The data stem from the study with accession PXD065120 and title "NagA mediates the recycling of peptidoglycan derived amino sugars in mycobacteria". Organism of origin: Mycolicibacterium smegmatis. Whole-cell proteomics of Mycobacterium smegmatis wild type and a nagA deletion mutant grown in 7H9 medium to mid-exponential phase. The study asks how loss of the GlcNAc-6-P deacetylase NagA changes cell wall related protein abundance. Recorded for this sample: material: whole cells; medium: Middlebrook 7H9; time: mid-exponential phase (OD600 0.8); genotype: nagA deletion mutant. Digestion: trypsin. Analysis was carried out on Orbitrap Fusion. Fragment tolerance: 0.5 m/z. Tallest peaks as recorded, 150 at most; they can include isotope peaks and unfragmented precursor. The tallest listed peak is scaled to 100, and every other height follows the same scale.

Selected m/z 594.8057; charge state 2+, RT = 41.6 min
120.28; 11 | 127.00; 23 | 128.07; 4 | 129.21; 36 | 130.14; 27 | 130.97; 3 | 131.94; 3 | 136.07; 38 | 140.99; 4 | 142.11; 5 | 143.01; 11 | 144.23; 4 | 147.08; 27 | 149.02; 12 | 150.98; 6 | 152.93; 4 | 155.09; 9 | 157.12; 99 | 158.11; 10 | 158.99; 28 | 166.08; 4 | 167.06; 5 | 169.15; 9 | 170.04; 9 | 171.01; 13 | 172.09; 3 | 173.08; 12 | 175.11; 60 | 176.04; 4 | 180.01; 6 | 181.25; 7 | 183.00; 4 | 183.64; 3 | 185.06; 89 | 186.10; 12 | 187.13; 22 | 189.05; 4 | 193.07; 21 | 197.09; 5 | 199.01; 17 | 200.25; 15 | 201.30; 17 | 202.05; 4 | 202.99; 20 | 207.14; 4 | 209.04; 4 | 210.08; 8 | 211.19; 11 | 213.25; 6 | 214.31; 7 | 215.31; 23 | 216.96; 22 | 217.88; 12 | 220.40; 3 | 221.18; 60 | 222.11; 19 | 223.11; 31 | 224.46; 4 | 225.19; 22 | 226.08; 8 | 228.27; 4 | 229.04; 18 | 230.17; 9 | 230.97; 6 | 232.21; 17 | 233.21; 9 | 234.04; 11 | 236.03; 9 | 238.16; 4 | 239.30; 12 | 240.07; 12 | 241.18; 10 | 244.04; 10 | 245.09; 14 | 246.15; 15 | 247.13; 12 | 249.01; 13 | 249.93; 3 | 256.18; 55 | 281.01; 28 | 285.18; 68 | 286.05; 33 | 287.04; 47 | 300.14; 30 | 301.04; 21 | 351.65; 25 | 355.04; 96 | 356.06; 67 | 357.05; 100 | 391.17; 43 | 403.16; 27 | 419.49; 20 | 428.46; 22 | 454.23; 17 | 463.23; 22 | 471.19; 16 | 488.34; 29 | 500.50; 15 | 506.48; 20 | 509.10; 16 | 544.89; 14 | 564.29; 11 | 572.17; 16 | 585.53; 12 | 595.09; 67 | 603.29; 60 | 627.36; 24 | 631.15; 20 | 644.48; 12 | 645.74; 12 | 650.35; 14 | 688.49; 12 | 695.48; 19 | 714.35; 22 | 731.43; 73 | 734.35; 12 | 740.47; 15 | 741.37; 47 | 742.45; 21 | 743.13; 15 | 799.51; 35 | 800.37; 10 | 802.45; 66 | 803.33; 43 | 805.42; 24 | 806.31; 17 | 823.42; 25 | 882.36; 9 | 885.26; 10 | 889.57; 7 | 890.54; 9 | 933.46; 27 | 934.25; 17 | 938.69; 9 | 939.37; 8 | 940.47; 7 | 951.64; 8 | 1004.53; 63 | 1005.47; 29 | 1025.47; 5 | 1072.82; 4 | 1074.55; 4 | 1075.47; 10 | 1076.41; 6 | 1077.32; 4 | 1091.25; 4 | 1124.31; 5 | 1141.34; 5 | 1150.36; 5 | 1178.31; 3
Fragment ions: {"175.11": "y1", "488.34": "y4", "603.29": "y5", "731.43": "y6", "802.45": "y7", "933.46": "y8", "1004.53": "y9", "1075.47": "y10", "185.06": "b2", "256.18": "b3", "714.35": "y6-NH3", "167.06": "b2-H2O", "238.16": "b3-H2O", "157.12": "a2", "228.27": "a3", "803.33": "y7 M+1", "1005.47": "y9 M+1", "1076.41": "y10 M+1"}
Peptide: LAAMAQDLAER
Reliability: very strong, 99%
Modified residues: none | Calculated monoisotopic mass: 1187.5969 Da | Precursor error: -0.0 ppm | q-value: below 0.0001 | Neutral mass: 1187.597 Da | Order taken from the database: L8-E10